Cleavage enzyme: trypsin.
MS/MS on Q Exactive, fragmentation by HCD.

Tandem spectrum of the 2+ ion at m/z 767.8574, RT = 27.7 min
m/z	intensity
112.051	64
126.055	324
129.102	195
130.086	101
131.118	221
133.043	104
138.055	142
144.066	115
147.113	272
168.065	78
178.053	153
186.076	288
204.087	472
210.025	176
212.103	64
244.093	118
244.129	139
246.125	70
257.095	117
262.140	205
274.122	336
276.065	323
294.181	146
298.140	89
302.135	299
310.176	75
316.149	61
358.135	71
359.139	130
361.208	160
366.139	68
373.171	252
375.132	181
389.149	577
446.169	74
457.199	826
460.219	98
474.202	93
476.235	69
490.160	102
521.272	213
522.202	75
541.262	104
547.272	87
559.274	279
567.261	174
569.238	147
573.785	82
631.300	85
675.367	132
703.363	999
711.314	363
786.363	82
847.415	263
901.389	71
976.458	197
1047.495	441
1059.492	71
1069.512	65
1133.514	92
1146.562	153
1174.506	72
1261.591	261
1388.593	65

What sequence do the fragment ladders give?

Precursor m/z = 767.8574, charge = 2+, neutral mass = 1533.700 Da.

y ladder from the C-terminus, baseline water + proton = 19.018:
y1 147.113: +128.095 = K
y2 262.140: +115.027 = D
y3 361.208: +99.068 = V
y4 476.235: +115.027 = D
y5 547.272: +71.037 = A
y6 675.367: +128.095 = K
y8 847.415: +172.048 = a gap, perhaps D + G
y9 976.458: +129.043 = E
y10 1047.495: +71.037 = A
y11 1146.562: +99.067 = V
y12 1261.591: +115.029 = D
Delta (MH+ - last y): 273.12 = a gap, perhaps C(+57.02) + L/I, or S + W

For the b series, read from the N-terminus and start from a proton (1.007):
b2 274.122: +273.115 = a gap, perhaps C(+57.02) + L/I, or S + W
b3 389.149: +115.027 = D
b(n) 1174.506: +785.357 = a stretch of undetermined residues
b(n) 1388.593: +214.087 = a gap, perhaps D + V
Delta (MH+ - H2O - last b): 128.10 = K

What the steps support is (273.115 Da)DVAE(172.048 Da)KADVDK; they leave the rest open.

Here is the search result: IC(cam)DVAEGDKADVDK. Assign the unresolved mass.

IC(cam) weighs 273.115, for the gap of 273.115.
GD weighs 172.048, for the gap of 172.048.
Its calculated mass is 1533.698 Da, and the precursor gives 1533.700.

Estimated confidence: very strong
Peak annotations: y(1)-H2O (129.102); y(1)-NH3 (130.086); imm(C(cam)) (133.043); y(1) (147.113); y(2)-H2O (244.129); a(2) (246.125); y(2) (262.140); b(2) (274.122); y(3) (361.208); C(cam)DV internal (375.132); b(3) (389.149); C(cam)DVA internal (446.169); y(4) (476.235); y(5) (547.272); y(11)++ (573.785); y(12)++ (631.300); y(6) (675.367); y(13)++ (711.314); y(8) (847.415); y(9) (976.458); y(10) (1047.495); y(11) (1146.562); b(11) (1174.506); y(12) (1261.591); b(13) (1388.593)